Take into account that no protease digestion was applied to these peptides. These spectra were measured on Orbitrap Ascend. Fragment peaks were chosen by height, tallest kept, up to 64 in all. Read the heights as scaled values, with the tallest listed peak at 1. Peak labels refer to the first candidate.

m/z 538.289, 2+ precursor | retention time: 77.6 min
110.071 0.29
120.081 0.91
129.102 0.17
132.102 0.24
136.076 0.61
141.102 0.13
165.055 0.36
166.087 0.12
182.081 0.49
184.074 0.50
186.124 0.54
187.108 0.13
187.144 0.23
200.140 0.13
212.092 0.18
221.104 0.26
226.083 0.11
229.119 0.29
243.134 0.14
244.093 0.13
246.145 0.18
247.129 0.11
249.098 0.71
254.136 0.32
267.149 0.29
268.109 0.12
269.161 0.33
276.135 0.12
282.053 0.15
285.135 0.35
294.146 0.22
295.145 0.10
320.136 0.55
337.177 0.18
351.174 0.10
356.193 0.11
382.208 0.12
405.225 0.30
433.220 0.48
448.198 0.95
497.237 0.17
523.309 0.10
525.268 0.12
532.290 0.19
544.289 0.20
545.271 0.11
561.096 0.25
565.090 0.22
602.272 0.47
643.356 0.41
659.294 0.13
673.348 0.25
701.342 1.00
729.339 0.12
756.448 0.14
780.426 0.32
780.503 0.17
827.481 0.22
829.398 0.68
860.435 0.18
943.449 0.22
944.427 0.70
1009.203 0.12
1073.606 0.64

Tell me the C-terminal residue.
Leucine or isoleucine, written L/I.

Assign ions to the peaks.
y1 +I (132.10); y2 +H (269.16); y4 +FQ (544.29); y5 +V (643.36); y6 +I (756.45); y7 +A (827.48); b2 +[Gln->pyro-Glu]-QH (249.10); b3 +A (320.14); b4 +I (433.22); b5 +V (532.29); a2 (221.10); a4 (405.23); immonium H (110.07); immonium F (120.08)

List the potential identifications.
[Gln->pyro-Glu]-QHAIVFQHI
How sure: very high

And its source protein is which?
Serine/threonine-protein phosphatase CPPED1 (CPPED1, Q9BRF8), residues 198 to 206.

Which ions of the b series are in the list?
b2, b3, b4 and b5.